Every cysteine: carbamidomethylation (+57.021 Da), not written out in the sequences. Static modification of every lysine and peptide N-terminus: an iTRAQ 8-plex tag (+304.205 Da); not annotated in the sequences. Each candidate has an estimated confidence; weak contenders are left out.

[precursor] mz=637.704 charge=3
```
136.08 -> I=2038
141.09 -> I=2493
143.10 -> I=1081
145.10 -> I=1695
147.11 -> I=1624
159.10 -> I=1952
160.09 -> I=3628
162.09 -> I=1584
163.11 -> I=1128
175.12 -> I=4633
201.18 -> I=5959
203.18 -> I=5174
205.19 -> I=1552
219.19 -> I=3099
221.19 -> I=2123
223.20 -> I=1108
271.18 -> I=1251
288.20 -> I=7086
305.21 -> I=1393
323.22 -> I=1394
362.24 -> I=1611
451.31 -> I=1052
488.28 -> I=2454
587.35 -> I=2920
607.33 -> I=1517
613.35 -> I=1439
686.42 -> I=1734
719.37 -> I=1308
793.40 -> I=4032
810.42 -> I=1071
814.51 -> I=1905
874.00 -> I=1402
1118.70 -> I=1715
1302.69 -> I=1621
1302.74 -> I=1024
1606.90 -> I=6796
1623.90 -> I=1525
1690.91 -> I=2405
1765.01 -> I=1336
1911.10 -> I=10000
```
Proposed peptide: GSSAADKVVAEIR
Match probability: 0.99
Formula: C68[13C]14H143N23[15N]2O26 | Theoretical neutral mass: 1910.1046 Da | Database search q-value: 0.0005 | Species: Mus musculus | Observed mass: 1910.090 Da | Order not shown by the fragments: S2-A4, A5-D6, A10-E11
Assignments:
```
136.08 -> I=2038 = none
141.09 -> I=2493 = none
143.10 -> I=1081 = none
145.10 -> I=1695 = none
147.11 -> I=1624 = none
159.10 -> I=1952 = none
160.09 -> I=3628 = none
162.09 -> I=1584 = none
163.11 -> I=1128 = none
175.12 -> I=4633 = y1
201.18 -> I=5959 = none
203.18 -> I=5174 = none
205.19 -> I=1552 = none
219.19 -> I=3099 = none
221.19 -> I=2123 = none
223.20 -> I=1108 = none
271.18 -> I=1251 = y2-NH3
288.20 -> I=7086 = y2
305.21 -> I=1393 = whole tag
323.22 -> I=1394 = none
362.24 -> I=1611 = b1
451.31 -> I=1052 = none
488.28 -> I=2454 = y4
587.35 -> I=2920 = y5
607.33 -> I=1517 = b4
613.35 -> I=1439 = b7++
686.42 -> I=1734 = y6
719.37 -> I=1308 = none
793.40 -> I=4032 = b6
810.42 -> I=1071 = none
814.51 -> I=1905 = none
874.00 -> I=1402 = none
1118.70 -> I=1715 = y7
1302.69 -> I=1621 = none
1302.74 -> I=1024 = none
1606.90 -> I=6796 = b11-NH3
1623.90 -> I=1525 = b11
1690.91 -> I=2405 = none
1765.01 -> I=1336 = none
1911.10 -> I=10000 = precursor
```

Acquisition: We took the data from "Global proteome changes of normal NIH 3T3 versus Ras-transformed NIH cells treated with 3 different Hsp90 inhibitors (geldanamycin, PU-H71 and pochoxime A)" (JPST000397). Sample origin: Mus musculus. Sample conditions: material: cultured fibroblast cells; time: 24 h treatment; medium: DMEM with 10% fetal bovine serum; mixed in run: normal NIH-3T3 and Ras-transformed NIH-3T3 cells treated with vehicle (DMSO), geldanamycin, PU-H71 or pochoxime A. Protease for the digest: trypsin. The experiment used TripleTOF 5600 as its mass spectrometer.